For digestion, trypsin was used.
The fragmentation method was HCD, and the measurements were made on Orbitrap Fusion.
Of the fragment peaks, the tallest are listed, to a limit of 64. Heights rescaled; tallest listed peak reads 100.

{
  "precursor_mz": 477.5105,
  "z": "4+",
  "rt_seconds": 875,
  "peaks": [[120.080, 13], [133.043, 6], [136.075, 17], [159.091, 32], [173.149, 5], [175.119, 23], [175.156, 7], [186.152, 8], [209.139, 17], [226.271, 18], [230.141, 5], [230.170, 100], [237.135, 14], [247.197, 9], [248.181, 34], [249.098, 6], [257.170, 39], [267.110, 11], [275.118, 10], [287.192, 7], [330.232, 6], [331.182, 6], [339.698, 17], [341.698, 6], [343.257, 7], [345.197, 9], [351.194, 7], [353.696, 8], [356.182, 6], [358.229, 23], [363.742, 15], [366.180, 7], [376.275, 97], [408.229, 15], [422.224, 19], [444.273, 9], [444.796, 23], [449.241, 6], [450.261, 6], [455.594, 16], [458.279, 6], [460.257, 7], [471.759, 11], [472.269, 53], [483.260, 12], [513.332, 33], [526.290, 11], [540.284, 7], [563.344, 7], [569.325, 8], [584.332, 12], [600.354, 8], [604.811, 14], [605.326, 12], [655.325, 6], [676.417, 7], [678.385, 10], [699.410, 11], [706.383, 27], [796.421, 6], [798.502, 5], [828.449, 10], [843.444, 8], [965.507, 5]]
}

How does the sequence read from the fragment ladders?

The precursor ion at m/z 477.5105 carries charge 4+, so its neutral mass is 1906.013 Da.

y series, read from the C-terminus, beginning at water plus a proton (19.018):
y1 376.275: +357.257 = K(+229.16)
y2 513.332: +137.057 = H
y3 699.410: +186.078 = W
y4 828.449: +129.039 = E
y5 965.507: +137.058 = H
Step from the last y ion to MH+: 941.51 = an unresolved gap

b series (read from the N-terminus; start 1.007, a proton):
b1 358.229: +357.222 = Q with the terminal +229.16
b2 472.269: +114.040 = N
b3 569.325: +97.056 = P
b4 706.383: +137.058 = H
b5 843.444: +137.061 = H

b 843.444 plus y 965.507 differs from the neutral mass plus two protons by 99.08 = V

Matched peptide: (tmt)-QNPHHVHEWHK(tmt). Calculated mass: 1906.012 Da.

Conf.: 0.99
Ion assignments: 159.091 = imm. W | 209.139 = int(HV-CO) | 230.170 = tag ion | 237.135 = int(HV) | 249.098 = int(HE-H2O) | 257.170 = y2^2 | 267.110 = int(HE) | 330.232 = a1 | 341.698 = y3-NH3^2 | 353.696 = b4^2 | 358.229 = b1 | 366.180 = int(VHE) | 376.275 = y1 | 422.224 = b5^2 | 444.273 = a2 | 471.759 = b6^2 | 472.269 = b2 | 483.260 = y5^2 | 513.332 = y2 | 540.284 = b7^2 | 569.325 = b3 | 604.811 = b8^2 | 678.385 = a4 | 699.410 = y3 | 706.383 = b4 | 828.449 = y4 | 843.444 = b5 | 965.507 = y5